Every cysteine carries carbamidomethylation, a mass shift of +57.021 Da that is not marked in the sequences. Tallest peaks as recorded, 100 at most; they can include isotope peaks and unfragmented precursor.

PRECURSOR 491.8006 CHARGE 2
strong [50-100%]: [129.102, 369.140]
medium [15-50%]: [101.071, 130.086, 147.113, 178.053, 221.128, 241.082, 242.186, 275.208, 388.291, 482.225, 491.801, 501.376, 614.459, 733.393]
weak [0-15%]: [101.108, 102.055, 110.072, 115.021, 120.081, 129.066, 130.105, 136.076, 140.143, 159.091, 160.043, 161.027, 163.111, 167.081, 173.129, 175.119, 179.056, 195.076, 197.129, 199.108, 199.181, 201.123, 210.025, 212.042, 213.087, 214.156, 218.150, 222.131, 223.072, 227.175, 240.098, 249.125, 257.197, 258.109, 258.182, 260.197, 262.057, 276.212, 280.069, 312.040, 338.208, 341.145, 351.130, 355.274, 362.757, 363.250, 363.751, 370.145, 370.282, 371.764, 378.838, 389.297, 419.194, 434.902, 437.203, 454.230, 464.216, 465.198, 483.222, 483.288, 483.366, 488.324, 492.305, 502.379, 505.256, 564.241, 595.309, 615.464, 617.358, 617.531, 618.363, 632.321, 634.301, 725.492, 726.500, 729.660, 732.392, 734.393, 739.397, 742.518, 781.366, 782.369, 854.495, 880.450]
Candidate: (-17.03)-QEQLLLKK, almost certain
Mods: cyclisation to pyroglutamate on the N-terminus
Molecular formula: C45H79N11O13
Precursor neutral mass: 981.587 Da
Stretches of unproven order: Q1-E2
Annotated peaks: [(369.14, "b3"), (129.10, "y1-18"), (501.38, "y4"), (491.80, "precursor^2"), (275.21, "y2"), (147.11, "y1"), (482.23, "b4"), (101.07, "imm Q"), (388.29, "y3"), (241.08, "b2"), (614.46, "y5"), (130.09, "y1-17"), (242.19, "LK internal"), (363.25, "y6-17^2"), (492.31, "precursor^2 M+1"), (213.09, "a2"), (725.49, "y6-17"), (454.23, "a4"), (370.15, "b3 M+1"), (257.20, "y2-18"), (258.11, "EQ internal"), (483.29, "precursor-17^2"), (595.31, "b5"), (227.18, "LL internal"), (502.38, "y4 M+1"), (341.15, "a3"), (742.52, "y6"), (351.13, "b3-18"), (465.20, "b4-17"), (615.46, "y5 M+1"), (363.75, "y6-17^2 M+1"), (199.18, "LL-28 internal"), (389.30, "y3 M+1"), (258.18, "y2-17"), (371.76, "y6^2"), (101.11, "imm K"), (223.07, "b2-18"), (276.21, "y2 M+1"), (483.37, "y4-18"), (240.10, "EQ-18 internal"), (370.28, "y3-18"), (102.06, "imm E"), (464.22, "b4-18"), (726.50, "y6-17 M+1"), (130.11, "y1-18 M+1")]

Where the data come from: Proteins were digested with trypsin. The instrument in this experiment was Q Exactive; ions were fragmented by HCD.